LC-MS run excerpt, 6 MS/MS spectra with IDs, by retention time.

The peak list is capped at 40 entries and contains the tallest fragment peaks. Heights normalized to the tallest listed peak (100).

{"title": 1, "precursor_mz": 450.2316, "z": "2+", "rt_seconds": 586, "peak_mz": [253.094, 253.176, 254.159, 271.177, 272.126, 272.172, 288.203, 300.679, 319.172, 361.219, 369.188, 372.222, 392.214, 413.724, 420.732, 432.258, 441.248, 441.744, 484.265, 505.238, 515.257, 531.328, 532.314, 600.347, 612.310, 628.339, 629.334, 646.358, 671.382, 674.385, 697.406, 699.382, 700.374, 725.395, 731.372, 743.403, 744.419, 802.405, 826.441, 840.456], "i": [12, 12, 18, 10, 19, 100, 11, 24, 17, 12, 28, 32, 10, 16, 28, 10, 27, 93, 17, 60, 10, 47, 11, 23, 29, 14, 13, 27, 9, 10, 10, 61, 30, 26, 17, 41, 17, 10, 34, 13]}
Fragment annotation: 272.17: y(2) +PR | 515.26: y(4) +QD | 628.34: y(5) +L | 699.38: y(6) +A | 272.13: b(3) +AEA | 254.16: y(2)-H2O | 369.19: y(3)-H2O
Match: AEALQDPR, very high
Molecular formula: C37H62N12O14; Precursor error: -2.4 ppm; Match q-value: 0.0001; Protein: histidine kinase (HNV28_16310, A0A7Y4MST9); Residues: 143-150; Protein's organism: Myxococcus xanthus; Neutral mass: 898.449 Da

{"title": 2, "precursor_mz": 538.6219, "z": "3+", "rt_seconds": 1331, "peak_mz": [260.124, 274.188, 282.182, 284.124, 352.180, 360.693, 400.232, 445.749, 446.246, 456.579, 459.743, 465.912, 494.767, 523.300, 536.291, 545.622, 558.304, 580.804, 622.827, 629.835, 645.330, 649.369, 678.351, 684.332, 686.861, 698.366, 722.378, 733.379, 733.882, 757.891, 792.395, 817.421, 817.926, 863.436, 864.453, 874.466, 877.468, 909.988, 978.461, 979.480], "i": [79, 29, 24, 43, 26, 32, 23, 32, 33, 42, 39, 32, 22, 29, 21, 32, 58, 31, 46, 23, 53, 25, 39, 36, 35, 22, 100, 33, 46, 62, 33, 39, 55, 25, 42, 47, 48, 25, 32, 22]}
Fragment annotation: 558.30: y(10)(2+) | 622.83: y(11)(2+) +E | 686.86: y(12)(2+) +Q | 722.38: y(13)(2+) +A | 757.89: y(14)(2+) +A | 678.35: y(12)-NH3(2+)
Match: VAAQEAEALRADLEK, high
Molecular formula: C68H116N20O25; Precursor error: +1.1 ppm; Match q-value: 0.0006; Protein: Endonuclease MutS2 (mutS2, A0AAE6G1J7); Residues: 545-559; Protein's organism: Myxococcus xanthus; Neutral mass: 1612.844 Da

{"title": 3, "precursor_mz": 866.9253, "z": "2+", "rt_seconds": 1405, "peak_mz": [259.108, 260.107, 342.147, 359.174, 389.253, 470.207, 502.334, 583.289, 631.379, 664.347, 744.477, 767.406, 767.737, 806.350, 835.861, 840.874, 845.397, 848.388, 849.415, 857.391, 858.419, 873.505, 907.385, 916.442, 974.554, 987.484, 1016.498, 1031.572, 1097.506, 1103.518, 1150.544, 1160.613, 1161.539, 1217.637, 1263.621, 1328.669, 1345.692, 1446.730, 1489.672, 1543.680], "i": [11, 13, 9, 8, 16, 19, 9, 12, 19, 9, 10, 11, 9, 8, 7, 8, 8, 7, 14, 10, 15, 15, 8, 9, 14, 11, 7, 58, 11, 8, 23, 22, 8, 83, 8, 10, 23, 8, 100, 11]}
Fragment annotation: 845.40: y(7) | 916.44: y(8) +A | 987.48: y(9) +A | 1150.54: y(10) +Y | 1263.62: y(11) +I | 342.15: b(3) +[Gln->pyro-Glu]-QVM | 470.21: b(4) +Q | 583.29: b(5) +I | 1103.52: b(10) | 1489.67: b(13) +RDD | 359.17: internal VMQ
Match: [Gln->pyro-Glu]-QVMQIYAATNRDDPK, high
Molecular formula: C74H117N21O25S; Precursor error: +6.4 ppm; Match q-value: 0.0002; Protein: ATP synthase subunit alpha (atpA, Q07405); Residues: 433-447; Protein's organism: Myxococcus xanthus; Neutral mass: 1731.836 Da
Likely also present: LSSTQGEGTEIEITLR (2+, m/z 867.45): 502.33: y(4) | 631.38: y(5) | 873.51: y(7) | 974.55: y(8) | 1031.57: y(9) | 1160.61: y(10) | 1217.64: y(11) | 1345.69: y(12) | 1446.73: y(13)

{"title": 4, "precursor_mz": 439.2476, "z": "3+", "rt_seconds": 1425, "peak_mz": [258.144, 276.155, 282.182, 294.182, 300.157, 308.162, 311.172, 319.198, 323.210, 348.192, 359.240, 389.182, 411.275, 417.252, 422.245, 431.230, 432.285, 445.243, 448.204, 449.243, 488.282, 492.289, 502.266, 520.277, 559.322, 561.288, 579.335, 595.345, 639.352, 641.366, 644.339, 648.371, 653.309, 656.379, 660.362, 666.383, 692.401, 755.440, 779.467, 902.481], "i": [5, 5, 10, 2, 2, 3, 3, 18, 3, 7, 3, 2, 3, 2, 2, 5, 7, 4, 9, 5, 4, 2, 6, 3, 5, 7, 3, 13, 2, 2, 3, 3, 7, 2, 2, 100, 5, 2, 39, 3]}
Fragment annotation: 276.16: y(2) +EK | 448.20: y(4) +GD | 561.29: y(5) +L | 660.36: y(6) +V | 902.48: y(8) +LE | 656.38: b(5) | 755.44: b(6) +V | 258.14: y(2)-H2O | 639.35: b(5)-NH3
Match: WVKLEVLGDEK, high
Molecular formula: C61H98N14O18; Precursor error: +2.0 ppm; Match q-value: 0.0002; Protein: Thiazole synthase (thiG, Q1D7A6); Residues: 100-110; Protein's organism: Myxococcus xanthus; Neutral mass: 1314.721 Da
Likely also present: SADRLTLAELAR (3+, m/z 439.25): 359.24: y(3) | 488.28: y(4) | 559.32: y(5) | 644.34: b(6)

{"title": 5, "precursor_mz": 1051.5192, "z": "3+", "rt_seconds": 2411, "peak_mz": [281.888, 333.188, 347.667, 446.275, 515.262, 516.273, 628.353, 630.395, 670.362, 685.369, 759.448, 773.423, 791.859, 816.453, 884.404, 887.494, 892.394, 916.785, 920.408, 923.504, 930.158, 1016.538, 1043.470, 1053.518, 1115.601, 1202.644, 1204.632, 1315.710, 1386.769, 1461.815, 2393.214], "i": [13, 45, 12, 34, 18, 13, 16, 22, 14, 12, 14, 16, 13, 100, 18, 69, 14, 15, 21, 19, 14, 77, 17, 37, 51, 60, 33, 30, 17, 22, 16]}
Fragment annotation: 333.19: y(3) +SAR | 446.28: y(4) +L | 630.40: y(6) +AL | 759.45: y(7) +E | 816.45: y(8) +G | 887.49: y(9) +A | 1016.54: y(10) +E | 1115.60: y(11) +V | 1202.64: y(12) +S | 1315.71: y(13) +L | 1386.77: y(14) +A | 515.26: b(4) | 628.35: b(5) +L | 685.37: b(6) +G
Match: IQC[Carbamidomethyl]LLGSTAEGSAEYDAALSVEAGEALLSAR, high
Molecular formula: C133H218N36O50S; Precursor error: +0.5 ppm; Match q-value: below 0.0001; Neutral mass: 3151.536 Da

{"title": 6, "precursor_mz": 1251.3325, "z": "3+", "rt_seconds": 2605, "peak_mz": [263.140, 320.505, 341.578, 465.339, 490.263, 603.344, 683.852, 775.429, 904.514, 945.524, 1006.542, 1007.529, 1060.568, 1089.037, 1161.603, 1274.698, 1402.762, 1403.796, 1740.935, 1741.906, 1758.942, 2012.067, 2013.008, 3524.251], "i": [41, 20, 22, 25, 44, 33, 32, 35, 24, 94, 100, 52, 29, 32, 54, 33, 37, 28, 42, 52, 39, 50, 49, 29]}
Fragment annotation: 490.26: y(4) | 603.34: y(5) +L | 775.43: y(7) +AT | 1060.57: y(10) +DGL | 1161.60: y(11) +T | 1274.70: y(12) +L | 1402.76: y(13) +Q | 1758.94: y(17) | 2012.07: y(20) +PGV | 1006.54: y(20)(2+) | 263.14: b(2) +YV | 945.52: b(8) | 1740.94: b(15) | 1741.91: y(17)-NH3
Match: YVLPPDIFPILENQTPGVGGEIQLTDGLATLQQSK, high
Molecular formula: C170H271N41O54; Precursor error: +1.0 ppm; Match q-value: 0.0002; Neutral mass: 3750.976 Da

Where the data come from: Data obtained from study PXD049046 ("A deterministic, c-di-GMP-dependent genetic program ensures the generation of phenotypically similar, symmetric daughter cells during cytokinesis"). This one is from Myxococcus xanthus. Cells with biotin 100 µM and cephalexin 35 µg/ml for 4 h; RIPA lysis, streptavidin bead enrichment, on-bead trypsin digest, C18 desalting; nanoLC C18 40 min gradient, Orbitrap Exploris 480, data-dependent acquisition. Sample details: material: cells; treatment: biotin 100 µM and cephalexin 35 µg/ml; time: 4 h; medium: 1% CTT liquid medium; extract: streptavidin enrichment of biotinylated proteins, on-bead tryptic digest. Proteolytic enzyme: trypsin. Setup: Orbitrap Exploris 480, HCD.